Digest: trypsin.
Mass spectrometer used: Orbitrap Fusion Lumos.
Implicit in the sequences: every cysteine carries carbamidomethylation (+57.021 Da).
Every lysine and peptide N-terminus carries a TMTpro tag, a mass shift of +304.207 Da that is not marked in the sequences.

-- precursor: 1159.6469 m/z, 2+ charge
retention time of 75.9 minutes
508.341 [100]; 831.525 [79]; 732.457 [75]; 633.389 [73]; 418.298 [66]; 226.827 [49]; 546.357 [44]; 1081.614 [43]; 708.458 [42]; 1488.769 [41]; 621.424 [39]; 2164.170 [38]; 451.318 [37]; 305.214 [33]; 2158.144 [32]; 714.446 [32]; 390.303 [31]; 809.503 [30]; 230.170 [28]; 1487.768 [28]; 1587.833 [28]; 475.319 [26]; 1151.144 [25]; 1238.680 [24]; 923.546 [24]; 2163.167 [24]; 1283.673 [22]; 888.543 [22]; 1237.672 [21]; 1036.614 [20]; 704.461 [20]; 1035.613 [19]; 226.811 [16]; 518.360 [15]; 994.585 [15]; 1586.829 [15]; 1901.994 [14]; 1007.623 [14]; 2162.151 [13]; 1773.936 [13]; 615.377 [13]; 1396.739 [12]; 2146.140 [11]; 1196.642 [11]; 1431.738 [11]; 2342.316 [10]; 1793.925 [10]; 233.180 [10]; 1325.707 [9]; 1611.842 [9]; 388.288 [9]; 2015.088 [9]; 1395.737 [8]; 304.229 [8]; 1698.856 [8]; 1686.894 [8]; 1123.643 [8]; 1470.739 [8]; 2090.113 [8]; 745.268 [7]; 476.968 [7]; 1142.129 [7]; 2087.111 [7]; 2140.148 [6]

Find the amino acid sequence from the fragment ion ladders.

Charge 2+ and m/z 1159.6469 put the neutral mass of the precursor at 2317.279 Da.

In the y series, reading runs from the C-terminus and begins at water plus a proton (19.018):
y1 451.318: +432.300 = K(+304.21)
y2 508.341: +57.023 = G
y3 621.424: +113.083 = L/I
y4 708.458: +87.034 = S
y5 809.503: +101.045 = T
y6 923.546: +114.043 = N
y7 994.585: +71.039 = A
y8 1081.614: +87.029 = S
y9 1196.642: +115.028 = D
y10 1283.673: +87.031 = S
y12 1487.768: +204.095 = possibly F + G
y13 1586.829: +99.061 = V
Remaining mass between the last y ion and MH+: 731.46 = a gap that this step does not resolve

b series, N-terminal residue first, counted from a proton (1.007):
b1 418.298: +417.291 = L/I with the terminal +304.21
b2 475.319: +57.021 = G
b3 546.357: +71.038 = A
b4 633.389: +87.032 = S
b5 732.457: +99.068 = V
b6 831.525: +99.068 = V
b7 888.543: +57.018 = G
b8 1035.613: +147.070 = F
b10 1237.672: +202.059 = possibly A + M, or D + S
b12 1395.737: +158.065 = possibly A + S, or G + T

The peptide assignment is LGASVVGFSDSANTSLGK, for which the calculated mass is 2317.277 Da. Note that the steps do not separate L from I.

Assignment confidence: very strong
Interpreted peaks:
305.214 → intact tag
390.303 → a1
418.298 → b1
451.318 → y1
475.319 → b2
508.341 → y2
518.360 → a3
546.357 → b3
615.377 → b4-H2O
621.424 → y3
633.389 → b4
704.461 → a5
708.458 → y4
714.446 → b5-H2O
732.457 → b5
809.503 → y5
831.525 → b6
888.543 → b7
923.546 → y6
994.585 → y7
1007.623 → a8
1035.613 → b8
1036.614 → b8+i
1081.614 → y8
1196.642 → y9
1237.672 → b10
1238.680 → b10+i
1283.673 → y10
1395.737 → b12
1396.739 → b12+i
1470.739 → y12-NH3
1487.768 → y12
1488.769 → y12+i
1586.829 → y13
1587.833 → y13+i
1793.925 → b16-NH3